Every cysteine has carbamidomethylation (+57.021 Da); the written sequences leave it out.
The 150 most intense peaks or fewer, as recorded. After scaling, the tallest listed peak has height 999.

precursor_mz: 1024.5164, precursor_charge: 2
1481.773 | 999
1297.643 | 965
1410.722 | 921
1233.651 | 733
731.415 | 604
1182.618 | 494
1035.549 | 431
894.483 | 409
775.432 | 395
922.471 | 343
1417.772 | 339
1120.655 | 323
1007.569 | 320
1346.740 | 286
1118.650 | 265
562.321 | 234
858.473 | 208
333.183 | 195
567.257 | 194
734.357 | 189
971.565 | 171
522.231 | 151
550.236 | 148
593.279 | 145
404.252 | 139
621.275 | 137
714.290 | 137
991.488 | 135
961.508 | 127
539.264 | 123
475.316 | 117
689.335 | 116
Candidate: GFTNFALDFLM[Oxidation]GGVSAAVSK - 90%
Modifications: oxidation on M11 | Chemical formula: C93H142N22O28S | Matched intensity: 69%
Assignments: y4 (404.252), a5 (539.264), b5-NH3 (550.236), y6 (562.321), b5 (567.257), b6-NH3 (621.275), b7-NH3 (734.357), y9 (775.432), y10-CH4SO (858.473), y10 (922.471), y11 (1035.549), y12 (1182.618), y13-CH4SO (1233.651), y13 (1297.643), y14-CH4SO (1346.740), y14 (1410.722), y15-CH4SO (1417.772), y15 (1481.773)

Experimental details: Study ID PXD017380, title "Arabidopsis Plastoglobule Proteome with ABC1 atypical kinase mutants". The origin of the sample is Arabidopsis thaliana. Experimental condition: strain: Col-0; time: 2.5 weeks growth; medium: soil, 16 hour photoperiod. Enzymatic digestion was performed using trypsin. Which instrument? Q Exactive.